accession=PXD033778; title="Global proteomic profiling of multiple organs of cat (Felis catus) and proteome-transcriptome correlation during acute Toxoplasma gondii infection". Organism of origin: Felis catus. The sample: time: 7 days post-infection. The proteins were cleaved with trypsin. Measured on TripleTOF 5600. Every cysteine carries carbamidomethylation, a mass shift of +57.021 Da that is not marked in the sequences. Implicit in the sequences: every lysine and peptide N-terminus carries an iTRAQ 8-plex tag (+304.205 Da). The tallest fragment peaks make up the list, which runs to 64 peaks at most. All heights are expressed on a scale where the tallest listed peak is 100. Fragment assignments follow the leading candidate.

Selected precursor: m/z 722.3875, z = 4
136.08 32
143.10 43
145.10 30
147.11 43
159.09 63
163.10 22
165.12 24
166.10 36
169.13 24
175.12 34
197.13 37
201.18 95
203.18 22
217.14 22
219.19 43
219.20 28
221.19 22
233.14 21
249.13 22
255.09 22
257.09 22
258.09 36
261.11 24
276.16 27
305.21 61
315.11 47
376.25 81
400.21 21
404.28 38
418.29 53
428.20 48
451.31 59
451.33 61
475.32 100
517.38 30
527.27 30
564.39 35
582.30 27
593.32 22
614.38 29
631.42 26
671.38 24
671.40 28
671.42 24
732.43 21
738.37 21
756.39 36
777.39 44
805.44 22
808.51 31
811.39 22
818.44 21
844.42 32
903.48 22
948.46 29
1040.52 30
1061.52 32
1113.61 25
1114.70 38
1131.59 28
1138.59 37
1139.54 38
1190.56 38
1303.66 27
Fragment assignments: 451.31 -> y1 +K; 614.38 -> y2 +Y; 671.40 -> y3 +G; 376.25 -> b1 +A; 475.32 -> b2 +V; 1190.56 -> b9; 1303.66 -> b10 +L; 136.08 -> immonium Y; 305.21 -> tag ion
Proposed sequence: AVPTGDTEDLPCGLVLSSVGYK
Confidence in the match: 90%
Modifications: only the fixed ones | Formula: C113[13C]14H208N30[15N]2O41S | Calculated monoisotopic mass: 2885.5306 Da | Share of listed intensity explained: 20% | Backbone bonds with an ion: 7 of 21 | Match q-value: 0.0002 | From protein: NADPH:adrenodoxin oxidoreductase, mitochondrial (FDXR, A0ABI8AL56) | Protein positions: 365-386 | Species: Felis catus | Stretches of unproven order: P3-D9, P11-V19